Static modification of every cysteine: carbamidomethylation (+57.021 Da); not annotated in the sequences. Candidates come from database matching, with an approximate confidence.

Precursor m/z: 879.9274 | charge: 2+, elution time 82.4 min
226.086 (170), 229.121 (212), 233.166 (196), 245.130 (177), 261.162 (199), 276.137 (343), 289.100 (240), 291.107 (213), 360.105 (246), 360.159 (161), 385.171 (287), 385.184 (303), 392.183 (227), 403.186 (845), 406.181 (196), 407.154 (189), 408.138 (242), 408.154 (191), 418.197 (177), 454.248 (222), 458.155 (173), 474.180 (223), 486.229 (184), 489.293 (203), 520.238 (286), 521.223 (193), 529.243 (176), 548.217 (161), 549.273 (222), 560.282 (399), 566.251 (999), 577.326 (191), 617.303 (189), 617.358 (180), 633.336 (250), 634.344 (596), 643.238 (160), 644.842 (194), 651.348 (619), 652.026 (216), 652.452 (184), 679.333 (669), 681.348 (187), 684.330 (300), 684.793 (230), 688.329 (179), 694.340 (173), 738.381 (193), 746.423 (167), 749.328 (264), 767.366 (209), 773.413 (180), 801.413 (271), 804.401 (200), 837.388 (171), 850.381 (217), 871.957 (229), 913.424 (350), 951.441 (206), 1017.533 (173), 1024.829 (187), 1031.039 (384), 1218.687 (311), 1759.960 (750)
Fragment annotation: 229.121 -> y2-NH3 | 385.171 -> b4-H2O | 392.183 -> internal DLY | 403.186 -> b4 | 566.251 -> b5 | 633.336 -> internal PFLQF | 634.344 -> y5 | 679.333 -> b6 | 746.423 -> internal PFLQFL
Candidate sequences:
  SSDLYLSDPFLQFLN: 0.40
Neutral mass: 1757.840 Da

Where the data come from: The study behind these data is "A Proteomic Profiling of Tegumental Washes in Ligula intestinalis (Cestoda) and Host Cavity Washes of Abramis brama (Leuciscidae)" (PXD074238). The study characterises the host–parasite interface between Ligula intestinalis plerocercoids and their fish host, the common bream. Proteomes of tegumental washes from the parasite surface and of body cavity washes from infected and uninfected bream were compared, with each sample run in duplicate. Sample conditions: extract: PBS wash with protease inhibitors. Digested with trypsin. Run on timsTOF Pro.